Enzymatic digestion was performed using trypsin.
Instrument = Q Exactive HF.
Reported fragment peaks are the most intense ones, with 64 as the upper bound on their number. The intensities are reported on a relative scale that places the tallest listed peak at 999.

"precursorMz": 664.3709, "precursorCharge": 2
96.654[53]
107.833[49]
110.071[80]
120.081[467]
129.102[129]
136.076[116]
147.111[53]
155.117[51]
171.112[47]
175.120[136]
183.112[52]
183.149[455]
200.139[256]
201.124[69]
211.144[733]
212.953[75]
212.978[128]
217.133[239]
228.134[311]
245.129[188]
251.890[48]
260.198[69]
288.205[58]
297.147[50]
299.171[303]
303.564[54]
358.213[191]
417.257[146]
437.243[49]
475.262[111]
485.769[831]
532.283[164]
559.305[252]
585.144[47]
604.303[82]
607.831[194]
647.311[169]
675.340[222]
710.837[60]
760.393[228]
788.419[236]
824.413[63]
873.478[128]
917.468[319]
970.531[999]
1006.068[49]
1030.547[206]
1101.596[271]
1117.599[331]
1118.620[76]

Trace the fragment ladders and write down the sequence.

In neutral form, the 2+ precursor at m/z 664.3709 has a mass of 1326.727 Da.

y fragments, read from the C-terminus, starting with one water and one proton (19.018):
y1 175.120: +156.102 = R
y3 417.257: +242.137 = a gap that could be E + L/I, or K + N
y4 532.283: +115.026 = D
y5 647.311: +115.028 = D
y6 760.393: +113.082 = L/I
y7 873.478: +113.085 = L/I
y8 970.531: +97.053 = P
y9 1117.599: +147.068 = F
Delta (MH+ - last y): 210.14 = a gap that could be L/I + P

In the b series, reading runs from the N-terminus and begins at a proton (1.007):
b2 211.144: +210.137 = a gap that could be L/I + P
b3 358.213: +147.069 = F

Result: [210.137 Da]FPLLDD[242.137 Da]R, incomplete where a mass is shown. L = Leu or Ile.

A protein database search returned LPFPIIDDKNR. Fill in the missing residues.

The gap of 210.137 is LP, calculated 210.137.
The gap of 242.137 is KN, calculated 242.138.
Peptide mass: 1326.730 Da (calculated).

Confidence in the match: 99%
Identified fragments: 175.12 y1; 417.26 y3; 532.28 y4; 647.31 y5; 760.39 y6; 873.48 y7; 437.24 y7²⁺; 970.53 y8; 485.77 y8²⁺; 1117.60 y9; 559.31 y9²⁺; 607.83 y10²⁺; 211.14 b2; 358.21 b3; 183.15 a2; 217.13 int PF-CO; 245.13 int PF; 120.08 Imm-F
Looks chimeric with: NLALELAESNVR (2+), giving 228.13 b2; 299.17 b3; 475.26 y4; 604.30 y5; 675.34 y6; 917.47 y8; 1030.55 y9; 1101.60 y10